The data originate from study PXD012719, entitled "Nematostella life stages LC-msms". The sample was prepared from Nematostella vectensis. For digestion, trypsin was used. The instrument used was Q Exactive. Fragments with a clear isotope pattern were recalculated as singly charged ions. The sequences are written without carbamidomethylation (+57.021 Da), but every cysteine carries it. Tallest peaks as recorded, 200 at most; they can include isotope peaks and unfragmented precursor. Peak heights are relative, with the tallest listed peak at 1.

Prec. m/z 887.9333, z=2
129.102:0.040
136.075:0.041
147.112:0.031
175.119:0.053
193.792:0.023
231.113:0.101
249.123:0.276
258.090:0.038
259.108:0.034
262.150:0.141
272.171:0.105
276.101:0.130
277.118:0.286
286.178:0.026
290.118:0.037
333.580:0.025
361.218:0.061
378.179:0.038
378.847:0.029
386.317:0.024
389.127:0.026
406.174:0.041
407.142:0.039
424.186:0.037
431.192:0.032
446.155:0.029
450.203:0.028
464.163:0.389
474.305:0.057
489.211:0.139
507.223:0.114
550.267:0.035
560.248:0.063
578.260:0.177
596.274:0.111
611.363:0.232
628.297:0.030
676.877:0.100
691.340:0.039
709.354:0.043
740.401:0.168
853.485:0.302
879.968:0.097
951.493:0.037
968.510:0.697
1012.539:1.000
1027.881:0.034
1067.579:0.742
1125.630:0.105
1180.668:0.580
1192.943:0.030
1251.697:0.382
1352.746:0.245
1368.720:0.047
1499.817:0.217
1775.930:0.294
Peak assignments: 175.12 = y1; 272.17 = y2; 1012.54 = y9; 1125.63 = y10; 1368.72 = y12; 276.10 = b2; 407.14 = b3; 464.16 = b4; 258.09 = b2-H2O; 389.13 = b3-H2O; 446.16 = b4-H2O; 290.12 = internal-TMG; 628.30 = internal-PSVETN
Ranking:
  [Carbamyl]-MTMGWLPSVETNIPR, 0.85
Modifications: carbamylation on the N-terminus
Monoisotopic mass: 1773.8542 Da
Precursor mass error: -1.2 ppm
Share of listed intensity explained: 25%
Source protein: Uncharacterized protein (NEMVEDRAFT_v1g205348, A7S1H5)
Position in protein: 137-151
Species: Nematostella vectensis
Order not fixed by the main ion series: M1-T2, P7-I13